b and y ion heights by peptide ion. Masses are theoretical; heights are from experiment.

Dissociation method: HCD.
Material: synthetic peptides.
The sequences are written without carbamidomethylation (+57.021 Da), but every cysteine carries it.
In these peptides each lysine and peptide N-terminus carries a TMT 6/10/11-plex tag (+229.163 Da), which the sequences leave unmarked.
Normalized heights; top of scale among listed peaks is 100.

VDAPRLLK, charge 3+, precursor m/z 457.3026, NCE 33
245.18 / 1 (y2^2+)
329.24 / 4 (b1)
376.28 / 21 (y1)
379.78 / 1 (y4^2+)
384.73 / 10 (b5^2+)
428.30 / 4 (y5^2+)
441.27 / 3 (b6^2+)
444.27 / 53 (b2)
463.82 / 100 (y6^2+)
489.36 / 19 (y2)
497.82 / 2 (b7^2+)
515.30 / 15 (b3)
521.33 / 5 (y7^2+)
602.44 / 12 (y3)

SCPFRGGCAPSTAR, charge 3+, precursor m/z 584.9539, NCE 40
175.12 / 100 (y1)
246.16 / 7 (y2)
266.15 / 5 (y5^2+)
317.20 / 14 (b1)
347.20 / 4 (y3)
434.24 / 12 (y4)
439.23 / 9 (b5^2+)
477.23 / 65 (b2)
496.25 / 7 (b7^2+)
516.75 / 5 (y10^2+)
531.29 / 53 (y5)
574.29 / 3 (b3)
576.27 / 29 (b8^2+)
602.33 / 20 (y6)
611.79 / 36 (b9^2+)
638.81 / 13 (y12^2+)
660.31 / 5 (b10^2+)
703.83 / 20 (b11^2+)
718.83 / 11 (y13^2+)
721.35 / 16 (b4)
754.35 / 16 (b12^2+)
762.36 / 24 (y7)
789.87 / 14 (b13^2+)
819.38 / 11 (y8)
876.40 / 50 (y9)
1222.57 / 6 (b9)

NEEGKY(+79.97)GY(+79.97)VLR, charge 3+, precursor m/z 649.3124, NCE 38
175.12 / 100 (y1)
288.20 / 19 (y2)
344.21 / 22 (b1)
387.27 / 6 (y3)
473.26 / 23 (b2)
508.79 / 17 (b5^2+)
602.30 / 26 (b3)
630.30 / 11 (y4)
644.31 / 9 (y7^2+)
658.82 / 19 (b7^2+)
659.32 / 13 (b4)
672.82 / 18 (y8^2+)
687.32 / 7 (y5)
737.34 / 2 (y9^2+)
780.33 / 28 (b8^2+)
801.86 / 3 (y10^2+)
829.87 / 25 (b9^2+)
886.41 / 29 (b10^2+)
930.35 / 5 (y6)

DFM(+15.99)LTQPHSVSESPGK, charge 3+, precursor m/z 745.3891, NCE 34
265.68 / 2 (y3^2+)
345.20 / 11 (b1)
376.28 / 18 (y1)
433.30 / 10 (y2)
492.27 / 11 (b2)
530.35 / 100 (y3)
578.81 / 8 (y9^2+)
608.31 / 18 (b8^2+)
617.38 / 58 (y4)
627.34 / 17 (y10^2+)
639.30 / 20 (b3)
651.82 / 13 (b9^2+)
746.42 / 39 (y5)
752.39 / 14 (b4)
809.39 / 5 (b12^2+)
833.46 / 59 (y6)
853.43 / 14 (b5)
932.53 / 24 (y7)
981.49 / 33 (b6)
1019.56 / 29 (y8)
1156.62 / 5 (y9)
1253.67 / 8 (y10)

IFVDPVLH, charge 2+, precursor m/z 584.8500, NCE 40
156.08 / 100 (y1)
269.16 / 24 (y2)
343.25 / 36 (b1)
368.23 / 2 (y3)
465.28 / 4 (y4)
490.32 / 32 (b2)
589.39 / 16 (b3)
704.42 / 84 (b4)
801.47 / 11 (b5)
900.54 / 12 (b6)
1013.62 / 3 (b7)

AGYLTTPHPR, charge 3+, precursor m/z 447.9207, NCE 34
175.12 / 12 (y1)
205.12 / 10 (y3^2+)
253.65 / 26 (y4^2+)
272.17 / 37 (y2)
301.21 / 4 (b1)
304.17 / 2 (y5^2+)
358.23 / 21 (b2)
409.23 / 16 (y3)
506.28 / 98 (y4)
521.29 / 100 (b3)
607.33 / 18 (y5)
634.38 / 40 (b4)
708.38 / 23 (y6)
735.42 / 15 (b5)
821.46 / 2 (y7)
836.47 / 4 (b6)

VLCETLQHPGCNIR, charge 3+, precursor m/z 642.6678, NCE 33
175.12 / 8 (y1)
288.20 / 1 (y2)
329.24 / 5 (b1)
358.68 / 13 (y6^2+)
402.25 / 1 (y3)
427.21 / 10 (y7^2+)
442.32 / 8 (b2)
491.24 / 1 (y8^2+)
562.28 / 2 (y4)
598.30 / 2 (y10^2+)
602.35 / 7 (b3)
605.83 / 8 (b8^2+)
619.30 / 11 (y5)
716.35 / 100 (y6)
731.40 / 14 (b4)
799.38 / 1 (y13^2+)
819.90 / 3 (b12^2+)
832.44 / 24 (b5)
853.41 / 19 (y7)
876.44 / 2 (b13^2+)
945.53 / 14 (b6)
981.47 / 6 (y8)
1073.59 / 24 (b7)
1094.55 / 1 (y9)
1210.65 / 1 (b8)

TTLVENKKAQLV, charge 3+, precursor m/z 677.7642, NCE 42
118.09 / 3 (y1)
231.17 / 28 (y2)
331.22 / 91 (b1)
359.23 / 2 (y3)
432.27 / 81 (b2)
545.35 / 100 (b3)
572.89 / 6 (y6^2+)
622.88 / 28 (b7^2+)
629.92 / 32 (y7^2+)
644.42 / 77 (b4)
694.44 / 19 (y8^2+)
743.97 / 23 (y9^2+)
773.46 / 56 (b5)
787.52 / 34 (y5)
801.51 / 15 (b8^2+)
851.04 / 24 (y11^2+)
887.50 / 27 (b6)
1244.76 / 5 (b7)
1387.87 / 11 (y8)
1486.94 / 7 (y9)

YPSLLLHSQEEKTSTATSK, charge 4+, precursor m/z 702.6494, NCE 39
376.28 / 54 (y1)
393.23 / 46 (b1)
463.31 / 18 (y2)
527.32 / 13 (b7^2+)
564.36 / 25 (y3)
570.83 / 9 (b8^2+)
577.32 / 24 (b3)
631.34 / 25 (y13^3+)
634.86 / 4 (b9^2+)
635.39 / 18 (y4)
641.39 / 18 (y8^2+)
690.40 / 85 (b4)
699.38 / 8 (b10^2+)
705.91 / 16 (y9^2+)
736.44 / 13 (y5)
770.44 / 27 (y10^2+)
803.49 / 100 (b5)
805.79 / 6 (y18^3+)
823.47 / 10 (y6)
834.46 / 39 (y11^2+)
877.98 / 99 (y12^2+)
916.57 / 71 (b6)
924.52 / 16 (y7)
946.51 / 32 (y13^2+)

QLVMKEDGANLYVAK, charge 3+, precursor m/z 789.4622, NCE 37
358.23 / 54 (b1)
376.28 / 63 (y1)
447.31 / 70 (y2)
471.31 / 42 (b2)
529.84 / 9 (b5^2+)
546.38 / 44 (y3)
570.38 / 36 (b3)
594.36 / 10 (b6^2+)
651.88 / 98 (b7^2+)
680.39 / 18 (b8^2+)
701.42 / 19 (b4)
709.44 / 43 (y4)
715.91 / 18 (b9^2+)
772.93 / 100 (b10^2+)
822.53 / 16 (y5)
829.47 / 49 (b11^2+)
899.00 / 12 (y12^2+)
911.00 / 33 (b12^2+)
936.57 / 11 (y6)
948.54 / 14 (y13^2+)
960.54 / 15 (b13^2+)
996.06 / 4 (b14^2+)
1005.08 / 17 (y14^2+)
1007.61 / 4 (y7)
1064.63 / 35 (y8)
1179.66 / 7 (y9)
1302.75 / 6 (b7)
1308.70 / 8 (y10)

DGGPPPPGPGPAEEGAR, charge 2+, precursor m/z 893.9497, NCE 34
175.12 / 10 (y1)
303.18 / 15 (y3)
345.20 / 100 (b1)
402.22 / 8 (b2)
432.22 / 11 (y4)
459.24 / 28 (b3)
519.25 / 2 (y11^2+)
556.29 / 28 (b4)
561.26 / 2 (y5)
567.78 / 9 (y12^2+)
616.31 / 7 (y13^2+)
653.35 / 15 (b5)
664.83 / 11 (y14^2+)
729.35 / 4 (y7)
750.40 / 5 (b6)
786.37 / 2 (y8)
847.45 / 1 (b7)
883.43 / 10 (y9)
904.47 / 12 (b8)
940.45 / 6 (y10)
1001.53 / 1 (b9)
1037.50 / 14 (y11)
1058.55 / 4 (b10)
1134.55 / 18 (y12)
1231.61 / 18 (y13)
1328.66 / 11 (y14)
1355.68 / 3 (b13)
1385.68 / 5 (y15)
1442.70 / 55 (y16)
1484.72 / 3 (b14)
1612.78 / 2 (b16)